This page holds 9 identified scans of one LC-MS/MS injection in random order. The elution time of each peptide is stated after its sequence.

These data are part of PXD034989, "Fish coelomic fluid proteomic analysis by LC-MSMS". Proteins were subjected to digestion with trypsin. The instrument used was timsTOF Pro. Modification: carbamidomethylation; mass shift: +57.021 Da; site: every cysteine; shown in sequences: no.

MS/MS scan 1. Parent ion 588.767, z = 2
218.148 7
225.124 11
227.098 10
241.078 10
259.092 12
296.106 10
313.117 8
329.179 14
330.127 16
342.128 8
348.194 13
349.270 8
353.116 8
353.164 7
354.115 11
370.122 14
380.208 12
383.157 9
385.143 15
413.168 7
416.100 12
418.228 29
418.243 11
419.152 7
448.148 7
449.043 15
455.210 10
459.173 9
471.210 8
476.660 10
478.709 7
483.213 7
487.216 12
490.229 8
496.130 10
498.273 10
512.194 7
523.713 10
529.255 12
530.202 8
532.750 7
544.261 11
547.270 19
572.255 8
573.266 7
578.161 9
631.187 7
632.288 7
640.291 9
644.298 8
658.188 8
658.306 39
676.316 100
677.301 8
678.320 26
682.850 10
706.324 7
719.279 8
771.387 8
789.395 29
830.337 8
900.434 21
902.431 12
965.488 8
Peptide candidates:
1. EEELEEAEAK 0.99
Annotated peaks: y6 (676.316), y6-H2O (658.306), y7 (789.395), y4 (418.228), y8-H2O (900.434), y5 (547.270), EEA internal (330.127), b3-H2O (370.122), y3-H2O (329.179), y5-H2O (529.255), b2 (259.092), b2-H2O (241.078), EEAE internal (459.173), b7 (830.337), y7-H2O (771.387), y2 (218.148)
Recorded at 16.8 min

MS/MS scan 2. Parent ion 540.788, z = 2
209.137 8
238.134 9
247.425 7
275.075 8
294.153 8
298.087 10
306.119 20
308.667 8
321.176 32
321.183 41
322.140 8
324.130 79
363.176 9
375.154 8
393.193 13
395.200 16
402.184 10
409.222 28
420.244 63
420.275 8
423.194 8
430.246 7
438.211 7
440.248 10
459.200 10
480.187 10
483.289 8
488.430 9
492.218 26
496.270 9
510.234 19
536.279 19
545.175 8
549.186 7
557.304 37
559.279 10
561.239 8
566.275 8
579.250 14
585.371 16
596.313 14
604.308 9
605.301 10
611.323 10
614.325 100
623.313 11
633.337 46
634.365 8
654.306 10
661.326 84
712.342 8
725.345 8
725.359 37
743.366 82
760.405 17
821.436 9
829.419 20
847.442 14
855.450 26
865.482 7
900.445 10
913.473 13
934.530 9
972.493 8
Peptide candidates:
1. (-17.03)-QLLEGHVSSK 0.99
Annotated peaks: y6 (614.325), b6 (661.326), y7 (743.366), EGH internal (324.130), y4 (420.244), a6 (633.337), b3-NH3 (321.183), y5 (557.304), y7-H2O (725.359), y3 (321.176), b8-H2O (829.419), EGH-H2O internal (306.119), b7 (760.405), y6-H2O (596.313)
Recorded at 30.6 min

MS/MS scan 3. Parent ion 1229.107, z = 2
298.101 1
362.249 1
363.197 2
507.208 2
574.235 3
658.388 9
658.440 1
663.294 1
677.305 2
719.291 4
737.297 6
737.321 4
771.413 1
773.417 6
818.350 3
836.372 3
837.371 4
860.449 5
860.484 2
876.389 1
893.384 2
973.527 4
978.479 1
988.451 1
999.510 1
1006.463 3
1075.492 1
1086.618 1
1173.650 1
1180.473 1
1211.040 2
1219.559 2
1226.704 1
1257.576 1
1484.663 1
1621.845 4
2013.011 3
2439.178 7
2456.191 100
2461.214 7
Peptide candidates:
1. TEVDEYVGIDYSLLSDPVVTSR 0.99
Annotated peaks: y6 (658.388), b6 (737.297), y7 (773.417), y8 (860.449), y9 (973.527), y15 (1621.845), b6-H2O (719.291), b7 (836.372), y18 (2013.011), b7-H2O (818.350), b9 (1006.463), b5 (574.235), b8 (893.384), VDEY internal (507.208), y3 (363.197), a9 (978.479), b9-H2O (988.451), y10 (1086.618), y11 (1173.650), b13 (1484.663)
Recorded at 88.2 min

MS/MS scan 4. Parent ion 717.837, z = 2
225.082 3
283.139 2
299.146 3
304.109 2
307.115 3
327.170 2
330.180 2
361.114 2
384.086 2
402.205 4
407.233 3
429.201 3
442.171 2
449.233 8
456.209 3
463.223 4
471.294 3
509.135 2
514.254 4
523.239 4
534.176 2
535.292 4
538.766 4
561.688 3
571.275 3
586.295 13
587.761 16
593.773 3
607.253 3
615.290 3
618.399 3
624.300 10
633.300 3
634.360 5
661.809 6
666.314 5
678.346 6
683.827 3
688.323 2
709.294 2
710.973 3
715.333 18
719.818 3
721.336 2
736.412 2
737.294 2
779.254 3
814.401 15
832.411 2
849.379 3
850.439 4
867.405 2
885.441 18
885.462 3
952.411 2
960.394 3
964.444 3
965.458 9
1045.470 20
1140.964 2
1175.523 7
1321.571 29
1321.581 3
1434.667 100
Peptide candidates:
1. IFECAVEHSAGSK 0.99
Annotated peaks: p (1434.667), y10 (1045.470), y7 (715.333), y9 (885.441), y11^2 (587.761), y8 (814.401), y6 (586.295), y5 (449.233), y10^2 (523.239), y12 (1321.581), b7 (849.379), ECA internal (361.114)
Recorded at 22.1 min

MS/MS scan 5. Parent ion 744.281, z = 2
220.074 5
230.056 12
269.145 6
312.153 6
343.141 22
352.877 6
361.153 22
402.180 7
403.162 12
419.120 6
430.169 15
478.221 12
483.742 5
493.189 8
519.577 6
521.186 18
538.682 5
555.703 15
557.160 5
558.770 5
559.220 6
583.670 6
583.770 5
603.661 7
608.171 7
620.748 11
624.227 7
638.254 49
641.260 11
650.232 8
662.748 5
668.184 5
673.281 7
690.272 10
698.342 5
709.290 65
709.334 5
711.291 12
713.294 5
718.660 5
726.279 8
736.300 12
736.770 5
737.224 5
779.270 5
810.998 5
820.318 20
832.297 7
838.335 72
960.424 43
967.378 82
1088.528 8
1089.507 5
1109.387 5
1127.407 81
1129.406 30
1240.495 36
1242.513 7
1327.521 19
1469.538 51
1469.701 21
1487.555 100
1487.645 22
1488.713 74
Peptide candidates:
1. CSLCEEACSESR 0.99
Annotated peaks: p (1487.555), y8 (967.378), y9 (1127.407), y7 (838.335), y6 (709.290), y5 (638.254), y10 (1240.495), b3 (361.153), b3-H2O (343.141), y7-H2O (820.318), y11 (1327.521), b4 (521.186), y4 (478.221), b2-H2O (230.056), LCE internal (403.162), y10^2 (620.748), a4 (493.189), b5 (650.232), b7-H2O (832.297), CEE internal (419.120), b6 (779.270), a2 (220.074), y9-H2O (1109.387)
Recorded at 20.2 min

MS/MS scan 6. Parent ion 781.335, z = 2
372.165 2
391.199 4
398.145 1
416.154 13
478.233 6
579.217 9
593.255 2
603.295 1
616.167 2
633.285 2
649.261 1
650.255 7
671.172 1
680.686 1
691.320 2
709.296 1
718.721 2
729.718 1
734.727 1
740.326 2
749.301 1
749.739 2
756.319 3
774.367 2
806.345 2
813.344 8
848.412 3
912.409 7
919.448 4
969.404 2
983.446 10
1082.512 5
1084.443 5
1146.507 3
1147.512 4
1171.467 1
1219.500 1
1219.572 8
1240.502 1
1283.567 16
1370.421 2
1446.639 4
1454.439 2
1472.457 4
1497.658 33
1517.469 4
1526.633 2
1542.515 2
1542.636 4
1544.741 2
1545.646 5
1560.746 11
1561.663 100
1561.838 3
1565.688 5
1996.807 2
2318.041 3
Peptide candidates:
1. DYHYAVGYDSPM(+15.99)K 0.99
Annotated peaks: p (1561.663), y11 (1283.567), b3 (416.154), y9 (983.446), b4 (579.217), y11-CH4SO (1219.572), y7 (813.344), b5 (650.255), y8 (912.409), y4 (478.233), y10-CH4SO (1082.512), b9 (1084.443), y3 (391.199), y9-CH4SO (919.448), y12 (1446.639), y8-CH4SO (848.412), y6 (756.319), y10 (1146.507), b7 (806.345), y5 (593.255), b8 (969.404), y11-H2O^2 (633.285), HYA internal (372.165), b3-H2O (398.145), b10 (1171.467)
Recorded at 30.8 min

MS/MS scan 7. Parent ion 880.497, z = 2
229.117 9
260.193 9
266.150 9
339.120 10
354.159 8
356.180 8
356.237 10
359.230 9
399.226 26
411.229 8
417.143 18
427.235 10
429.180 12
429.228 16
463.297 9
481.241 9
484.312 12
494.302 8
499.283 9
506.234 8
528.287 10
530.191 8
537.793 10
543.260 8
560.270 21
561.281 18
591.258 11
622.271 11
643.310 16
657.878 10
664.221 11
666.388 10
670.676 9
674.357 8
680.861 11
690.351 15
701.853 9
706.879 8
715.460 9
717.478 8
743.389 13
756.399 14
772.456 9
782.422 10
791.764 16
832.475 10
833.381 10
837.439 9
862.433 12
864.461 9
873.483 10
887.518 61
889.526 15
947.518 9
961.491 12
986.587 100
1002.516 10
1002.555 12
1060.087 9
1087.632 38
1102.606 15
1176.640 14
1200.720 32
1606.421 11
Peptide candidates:
1. IDLSMLTVGDGLTLAIK 0.99
Annotated peaks: y10 (986.587), y9 (887.518), y11 (1087.632), y12 (1200.720), b5 (560.270), b4 (429.228), b7-H2O (756.399), y13^2 (666.388), b8 (873.483), y13-NH3^2 (657.878), y2 (260.193), y7 (715.460), b2 (229.117), b4-H2O (411.229)
Recorded at 105.0 min

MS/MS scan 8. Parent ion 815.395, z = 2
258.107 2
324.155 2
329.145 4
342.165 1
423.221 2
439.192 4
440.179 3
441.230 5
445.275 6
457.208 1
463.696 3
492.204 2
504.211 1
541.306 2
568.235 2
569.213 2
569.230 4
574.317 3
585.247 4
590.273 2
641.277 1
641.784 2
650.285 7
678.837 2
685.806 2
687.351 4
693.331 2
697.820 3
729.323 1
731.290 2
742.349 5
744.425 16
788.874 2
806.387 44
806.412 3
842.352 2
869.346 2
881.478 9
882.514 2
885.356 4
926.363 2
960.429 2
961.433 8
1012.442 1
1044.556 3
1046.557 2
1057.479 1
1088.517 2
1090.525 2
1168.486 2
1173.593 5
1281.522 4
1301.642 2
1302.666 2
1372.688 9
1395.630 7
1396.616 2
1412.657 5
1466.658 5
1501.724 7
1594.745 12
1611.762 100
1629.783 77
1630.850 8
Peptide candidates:
1. QEAQEYHGIENLAK 0.99
Annotated peaks: p (1629.783), p-H2O^2 (806.387), y7 (744.425), y8 (881.478), y12 (1372.688), b12-NH3 (1395.630), y13 (1501.724), b11^2 (650.285), y4 (445.275), y10 (1173.593), b13-NH3 (1466.658), b12 (1412.657), b13^2 (742.349), b3 (329.145), b4-H2O (439.192), y5 (574.317), b4-NH3 (440.179), b12-H2O^2 (697.820), y9 (1044.556), b5-H2O (568.235), b8-NH3 (926.363), b10-NH3 (1168.486), b2 (258.107), b6-H2O (731.290), y11 (1301.642), b11-H2O^2+i (641.784), b7-NH3 (869.346), b5-NH3 (569.213), b4 (457.208), b11-H2O^2 (641.277)
Recorded at 30.7 min

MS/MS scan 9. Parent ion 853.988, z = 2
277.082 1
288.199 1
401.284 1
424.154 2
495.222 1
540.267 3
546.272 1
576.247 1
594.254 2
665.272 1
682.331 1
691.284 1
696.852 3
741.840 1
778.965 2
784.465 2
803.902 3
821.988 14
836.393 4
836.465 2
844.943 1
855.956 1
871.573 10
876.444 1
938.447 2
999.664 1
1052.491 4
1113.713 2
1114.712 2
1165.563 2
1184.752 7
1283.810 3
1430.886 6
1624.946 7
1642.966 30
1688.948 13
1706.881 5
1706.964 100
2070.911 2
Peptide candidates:
1. EM(+15.99)FVANKPFLLLIR 0.99
Annotated peaks: p (1706.964), p-CH4SO^2 (821.988), y7 (871.573), y10 (1184.752), y12 (1430.886), b7 (836.393), y11 (1283.810), b3 (424.154), y9+i (1114.712), y9 (1113.713), b5 (594.254), y2 (288.199), b5-H2O (576.247), b6-NH3 (691.284), y8 (999.664), b2 (277.082), y3 (401.284)
Recorded at 77.6 min